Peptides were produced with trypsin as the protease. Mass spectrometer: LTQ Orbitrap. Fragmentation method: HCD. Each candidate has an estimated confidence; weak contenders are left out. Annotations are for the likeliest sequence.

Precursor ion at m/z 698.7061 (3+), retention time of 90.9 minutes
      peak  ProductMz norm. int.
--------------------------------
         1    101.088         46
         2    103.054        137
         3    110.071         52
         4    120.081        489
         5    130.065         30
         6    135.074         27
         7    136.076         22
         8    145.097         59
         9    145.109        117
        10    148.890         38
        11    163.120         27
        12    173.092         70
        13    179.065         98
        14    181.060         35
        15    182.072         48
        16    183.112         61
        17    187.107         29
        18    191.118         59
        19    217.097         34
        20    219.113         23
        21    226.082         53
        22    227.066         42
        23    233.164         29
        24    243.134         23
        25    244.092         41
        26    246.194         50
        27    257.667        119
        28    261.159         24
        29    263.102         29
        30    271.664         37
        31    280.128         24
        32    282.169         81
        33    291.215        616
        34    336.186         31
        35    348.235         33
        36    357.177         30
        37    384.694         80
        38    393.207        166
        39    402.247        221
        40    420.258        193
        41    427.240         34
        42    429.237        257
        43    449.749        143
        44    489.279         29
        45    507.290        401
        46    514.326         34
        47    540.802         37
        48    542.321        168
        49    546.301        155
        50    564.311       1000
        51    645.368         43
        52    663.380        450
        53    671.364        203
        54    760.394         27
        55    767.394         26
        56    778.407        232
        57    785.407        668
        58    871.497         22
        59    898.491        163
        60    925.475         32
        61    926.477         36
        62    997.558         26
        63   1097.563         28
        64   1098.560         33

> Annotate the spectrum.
[(291.215, "y1 +K(itraq4)"), (420.258, "y2 +E"), (507.290, "y3 +S"), (564.311, "y4 +G"), (663.380, "y5 +V"), (778.407, "y6 +D"), (925.475, "y7 +F"), (1097.563, "y9 +TA"), (282.169, "b1 +(itraq4)-H"), (429.237, "b2 +F"), (542.321, "b3 +L"), (271.664, "b3++"), (671.364, "b4 +E"), (336.186, "b4++"), (785.407, "b5 +N"), (393.207, "b5++"), (898.491, "b6 +L"), (449.749, "b6++"), (997.558, "b7 +V"), (402.247, "y2-H2O"), (489.279, "y3-H2O"), (546.301, "y4-H2O"), (645.368, "y5-H2O"), (760.394, "y6-H2O"), (767.394, "b5-H2O"), (384.694, "b5-NH3++"), (540.802, "b8-H2O++"), (514.326, "a3"), (145.097, "int. TA-CO"), (173.092, "int. TA"), (191.118, "int. AF-CO"), (219.113, "int. AF"), (226.082, "int. EN-H2O"), (233.164, "int. FL-CO"), (243.134, "int. LE"), (244.092, "int. EN"), (261.159, "int. FL"), (263.102, "int. FD"), (357.177, "int. LEN"), (110.071, "immonium H"), (120.081, "immonium F"), (145.109, "intact tag"), (926.477, "y7 isotope"), (1098.560, "y9 isotope")]

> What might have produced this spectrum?
(itraq4)-HFLENLVTAFDVGSEK(itraq4)
Estimated confidence: 99%
Runners-up: nothing close

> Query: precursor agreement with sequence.
The expected m/z is 698.7085, making the error -3.4 ppm.

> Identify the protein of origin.
Collagen alpha-1(XIV) chain (COL14A1, Q05707), residues 179 to 194.

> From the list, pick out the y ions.
y1, y2, y3, y4, y5, y6, y7 and y9.

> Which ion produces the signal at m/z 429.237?
The ion b2 accounts for m/z 429.237: the first 2 residues (HF), charge 1+.